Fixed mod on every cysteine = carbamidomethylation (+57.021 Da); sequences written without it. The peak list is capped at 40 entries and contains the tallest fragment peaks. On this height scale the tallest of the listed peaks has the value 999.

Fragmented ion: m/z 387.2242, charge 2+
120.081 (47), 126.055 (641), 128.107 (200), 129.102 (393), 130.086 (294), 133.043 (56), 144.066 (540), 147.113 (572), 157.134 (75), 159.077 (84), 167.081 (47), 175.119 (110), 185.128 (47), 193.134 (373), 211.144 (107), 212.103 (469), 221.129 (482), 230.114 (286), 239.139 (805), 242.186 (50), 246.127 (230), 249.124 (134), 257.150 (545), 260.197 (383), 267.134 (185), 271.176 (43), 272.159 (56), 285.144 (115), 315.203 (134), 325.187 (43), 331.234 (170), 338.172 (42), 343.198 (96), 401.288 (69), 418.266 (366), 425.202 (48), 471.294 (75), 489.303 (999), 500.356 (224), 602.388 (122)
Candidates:
#1 (ac)-ELASALK, more likely than not, 80%
Neutral mass: 772.434 Da
Fragment annotation: 129.102 = y1-H2O | 130.086 = y1-NH3 | 144.066 = a1 | 147.113 = y1 | 157.134 = LA-CO internal | 159.077 = AS internal | 185.128 = LA internal | 212.103 = ASA-H2O internal | 230.114 = ASA internal | 242.186 = y2-H2O | 257.150 = a2 | 260.197 = y2 | 267.134 = b2-H2O | 272.159 = LAS internal | 285.144 = b2 | 331.234 = y3 | 338.172 = b3-H2O | 343.198 = LASA internal | 418.266 = y4 | 425.202 = b4-H2O | 471.294 = y5-H2O | 489.303 = y5 | 602.388 = y6

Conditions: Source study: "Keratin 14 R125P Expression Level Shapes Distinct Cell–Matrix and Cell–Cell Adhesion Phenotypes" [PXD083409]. Species of origin: Homo sapiens. The digest was prepared with trypsin. Mass spectrometer used: Q Exactive HF.